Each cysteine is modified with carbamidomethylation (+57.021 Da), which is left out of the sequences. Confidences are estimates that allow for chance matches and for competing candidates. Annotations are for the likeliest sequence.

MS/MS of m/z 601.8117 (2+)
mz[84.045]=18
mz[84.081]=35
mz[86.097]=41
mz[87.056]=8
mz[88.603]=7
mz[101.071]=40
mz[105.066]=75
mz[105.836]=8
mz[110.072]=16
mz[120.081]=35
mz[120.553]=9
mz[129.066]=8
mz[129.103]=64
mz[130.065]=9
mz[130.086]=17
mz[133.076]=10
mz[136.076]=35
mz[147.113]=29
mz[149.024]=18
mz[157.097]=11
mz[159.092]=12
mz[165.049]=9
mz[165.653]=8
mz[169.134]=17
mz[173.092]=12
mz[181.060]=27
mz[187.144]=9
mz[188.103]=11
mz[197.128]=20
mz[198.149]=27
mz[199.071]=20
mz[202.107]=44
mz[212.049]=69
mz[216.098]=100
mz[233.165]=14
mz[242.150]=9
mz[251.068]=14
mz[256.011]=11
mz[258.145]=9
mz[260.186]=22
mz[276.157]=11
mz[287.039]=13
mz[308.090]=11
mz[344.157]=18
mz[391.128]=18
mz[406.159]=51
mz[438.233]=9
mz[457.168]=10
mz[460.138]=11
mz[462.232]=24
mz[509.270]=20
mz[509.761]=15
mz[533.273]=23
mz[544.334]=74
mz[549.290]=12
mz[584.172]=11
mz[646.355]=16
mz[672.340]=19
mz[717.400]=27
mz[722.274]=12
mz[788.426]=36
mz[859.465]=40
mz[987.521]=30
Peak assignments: 216.098 is b2; 129.103 is y1-H2O; 86.097 is immonium L/I; 101.071 is immonium Q; 859.465 is y8; 788.426 is y7; 84.081 is immonium K-NH3; 987.521 is y9; 147.113 is y1; 717.400 is y6; 462.232 is y3; 533.273 is y4; 199.071 is b2-NH3; 344.157 is b3; 84.045 is immonium E-H2O; 130.086 is y1-NH3; 646.355 is y5; 159.092 is immonium W; 549.290 is y10-H2O 2+; 276.157 is y2; 188.103 is a2; 258.145 is y2-H2O
Peptide call: SQQAAALAWEK, near certain, 99%
Elemental formula: C53H83N15O17
Precursor mass error: -0.2 ppm
Matched intensity: 43%
Precursor neutral mass: 1201.609 Da

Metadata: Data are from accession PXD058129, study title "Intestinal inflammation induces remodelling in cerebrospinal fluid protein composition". The sample was obtained from Mus musculus. CSF (20 µL) enriched with PreOmics ENRICH-iST kit, trypsin digestion, desalting; EASY-nLC 1000 C18 column, 100 min gradient, Q Exactive data-dependent acquisition, label-free. Conditions of this sample: material: cerebrospinal fluid; extract: ENRICH-iST bead enrichment. Proteins were digested with trypsin. Instrument of acquisition: Q Exactive.